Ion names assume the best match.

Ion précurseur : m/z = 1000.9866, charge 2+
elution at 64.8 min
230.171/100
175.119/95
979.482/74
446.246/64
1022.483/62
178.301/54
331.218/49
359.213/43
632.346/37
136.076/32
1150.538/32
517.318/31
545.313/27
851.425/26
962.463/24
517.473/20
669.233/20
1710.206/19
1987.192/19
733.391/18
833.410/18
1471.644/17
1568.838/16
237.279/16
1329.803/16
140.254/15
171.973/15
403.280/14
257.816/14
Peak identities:
  230.171 whole tag
  175.119 y1
  979.482 y8
  446.246 b2
  1022.483 b8
  331.218 a1
  359.213 b1
  632.346 b4
  136.076 Imm-Y
  1150.538 b9
  517.318 a3
  545.313 b3
  851.425 y7
  962.463 y8-NH3
  733.391 b5
  833.410 y7-H2O
ID: (+229.16)-ESVSTSSDQPSYSLER
Confidence in the match: high
PTMs: a TMT 6/10/11-plex tag on the N-terminus
Monoisotopic mass: 1999.9537 Da
Intensity explained: 74%
Bond coverage: 8 of 15
Taxon: Mus musculus
Precursor neutral mass: 1999.959 Da

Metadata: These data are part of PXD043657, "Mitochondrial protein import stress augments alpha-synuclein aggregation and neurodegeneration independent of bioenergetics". Organism: Mus musculus. Recorded for this sample: material: spinal cord, Triton X-100 insoluble fraction; extract: 0.5% Triton X-100 insoluble fraction. Proteins were digested with trypsin. The instrument was Orbitrap Fusion Lumos.